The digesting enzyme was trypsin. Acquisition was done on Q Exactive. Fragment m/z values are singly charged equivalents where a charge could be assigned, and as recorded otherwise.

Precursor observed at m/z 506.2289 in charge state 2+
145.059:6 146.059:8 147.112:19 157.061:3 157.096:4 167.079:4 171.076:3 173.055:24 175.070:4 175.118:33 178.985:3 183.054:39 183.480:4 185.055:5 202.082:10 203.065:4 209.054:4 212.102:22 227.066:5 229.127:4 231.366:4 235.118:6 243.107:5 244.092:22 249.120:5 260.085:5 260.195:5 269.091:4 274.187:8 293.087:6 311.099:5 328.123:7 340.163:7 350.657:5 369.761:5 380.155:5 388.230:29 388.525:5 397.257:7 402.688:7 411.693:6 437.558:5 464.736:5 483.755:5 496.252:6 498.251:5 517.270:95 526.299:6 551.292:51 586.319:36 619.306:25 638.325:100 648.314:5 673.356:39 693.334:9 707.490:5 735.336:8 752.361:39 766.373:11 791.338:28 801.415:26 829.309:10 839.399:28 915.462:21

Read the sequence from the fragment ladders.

The precursor at m/z 506.2289, charge 2+, has a neutral mass of 1010.443 Da.

y ions, from the C-terminus, starting at water plus a proton (19.018):
y1 175.118: +156.100 = R
y2 274.187: +99.069 = V
y3 388.230: +114.043 = N
y4 551.292: +163.062 = Y
y5 638.325: +87.033 = S
y6 752.361: +114.036 = N
y7 839.399: +87.038 = S
Spacing between the final y ion and MH+: 172.05 = maybe D + G; order not shown

b series, read from the N-terminus, beginning at a proton (1.007):
b2 173.055: +172.048 = maybe D + G; order not shown
b3 260.085: +87.030 = S

So far the sequence reads [gap 172.048]SNSYNVR, with masses in place of the unread parts.

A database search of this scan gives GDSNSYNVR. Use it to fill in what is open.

172.048 = GD (calculated 172.048)
Peptide mass: 1010.442 Da (calculated).

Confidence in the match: 99%
Identified fragments:
ion	m/z
a2	145.06
b2	173.06
y1	175.12
b3	260.09
y2	274.19
y3	388.23
y7-NH3^2	411.69
y4	551.29
y5	638.33
y6-NH3	735.34
y6	752.36
y7	839.40